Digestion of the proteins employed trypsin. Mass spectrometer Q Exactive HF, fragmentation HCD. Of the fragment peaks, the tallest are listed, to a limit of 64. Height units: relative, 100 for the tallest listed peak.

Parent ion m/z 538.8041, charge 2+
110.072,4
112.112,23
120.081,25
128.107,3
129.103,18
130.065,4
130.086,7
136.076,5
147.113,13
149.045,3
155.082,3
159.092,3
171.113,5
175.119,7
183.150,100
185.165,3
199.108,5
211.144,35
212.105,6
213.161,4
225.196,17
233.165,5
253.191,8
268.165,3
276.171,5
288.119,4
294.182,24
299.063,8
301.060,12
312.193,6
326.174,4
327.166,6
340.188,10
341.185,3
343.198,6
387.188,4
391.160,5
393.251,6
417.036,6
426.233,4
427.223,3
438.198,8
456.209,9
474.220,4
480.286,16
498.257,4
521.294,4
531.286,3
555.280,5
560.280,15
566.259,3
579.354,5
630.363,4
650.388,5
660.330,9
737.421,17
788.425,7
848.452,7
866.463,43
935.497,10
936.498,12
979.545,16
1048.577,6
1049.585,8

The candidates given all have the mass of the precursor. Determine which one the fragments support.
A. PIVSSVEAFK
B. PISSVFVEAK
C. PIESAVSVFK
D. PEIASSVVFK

Candidate C: PIESAVSVFK.

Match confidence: 99%
Peak identities: {"147.11": "y1 +K", "294.18": "y2 +F", "393.25": "y3 +V", "480.29": "y4 +S", "579.35": "y5 +V", "650.39": "y6 +A", "737.42": "y7 +S", "866.46": "y8 +E", "979.55": "y9 +I", "211.14": "b2 +PI", "340.19": "b3 +E", "427.22": "b4 +S", "498.26": "b5 +A", "129.10": "y1-H2O", "130.09": "y1-NH3", "276.17": "y2-H2O", "848.45": "y8-H2O", "183.15": "a2", "312.19": "a3", "171.11": "AV internal", "288.12": "ESA internal", "387.19": "ESAV internal", "120.08": "F immonium"}